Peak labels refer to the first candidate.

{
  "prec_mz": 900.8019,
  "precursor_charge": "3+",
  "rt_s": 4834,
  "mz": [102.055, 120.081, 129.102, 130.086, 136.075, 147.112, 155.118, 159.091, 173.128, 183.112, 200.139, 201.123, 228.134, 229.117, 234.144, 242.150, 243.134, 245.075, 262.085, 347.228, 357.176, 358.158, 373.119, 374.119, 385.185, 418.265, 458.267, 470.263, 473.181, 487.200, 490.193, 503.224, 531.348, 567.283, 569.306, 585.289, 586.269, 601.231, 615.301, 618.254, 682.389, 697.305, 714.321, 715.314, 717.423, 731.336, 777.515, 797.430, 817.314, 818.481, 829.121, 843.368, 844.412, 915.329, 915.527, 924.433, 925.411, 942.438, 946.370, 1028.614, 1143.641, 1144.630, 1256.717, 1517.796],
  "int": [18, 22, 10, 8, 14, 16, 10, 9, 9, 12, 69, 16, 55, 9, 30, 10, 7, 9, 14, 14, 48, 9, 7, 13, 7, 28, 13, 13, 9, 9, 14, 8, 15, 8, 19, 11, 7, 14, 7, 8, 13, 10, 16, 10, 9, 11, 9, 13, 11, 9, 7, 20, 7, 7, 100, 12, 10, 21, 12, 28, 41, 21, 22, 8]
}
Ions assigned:
147.112	y1
234.144	y2
347.228	y3
418.265	y4
531.348	y5
717.423	y6
818.481	y7
915.527	y8
458.267	y8++
1028.614	y9
1143.641	y10
1256.717	y11
1517.796	y13
228.134	b2
357.176	b3
470.263	b4
585.289	b5
714.321	b6
843.368	b7
942.438	b8
129.102	y1-H2O
130.086	y1-NH3
201.123	y4-NH3++
567.283	b5-H2O
697.305	b6-NH3
924.433	b8-H2O
925.411	b8-NH3
200.139	a2
229.117	internal-LD
242.150	internal-LQ
243.134	internal-LE
245.075	internal-DE
262.085	internal-NM[+15.9949]
358.158	internal-ELD
374.119	internal-DEE
385.185	internal-PTW
473.181	internal-DEEV
487.200	internal-ELDE
490.193	internal-NM[+15.9949]LD
503.224	internal-LQNM[+15.9949]
569.306	internal-PTWLA
682.389	internal-PTWLAI
102.055	immonium E
159.091	immonium W
715.314	b6 iso1
1144.630	y10 iso1
Putative IDs:
1) NLELDEEVLQNM[+15.9949]LDLPTWLAISK [0.99]
Elemental formula: C120H194N28O40S
Error: +4.1 ppm
Intensity explained: 82%
Backbone bonds with an ion: 19 of 22
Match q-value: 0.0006
Organism: Mus musculus
Measured neutral mass: 2699.384 Da
Order not fixed by the main ion series: N1-L2, L9-Q10, N11-M12

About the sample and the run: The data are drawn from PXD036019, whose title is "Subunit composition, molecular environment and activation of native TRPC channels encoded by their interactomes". Species in the dataset: Mus musculus and Rattus norvegicus. The sample: material: brain plasma membrane-enriched fraction; genotype: TRPC1 knockout; treatment: affinity purification with anti-TRPC1 antibodies (1A+1B); extract: solubilised in ComplexioLyte CL-91. Digestion: trypsin.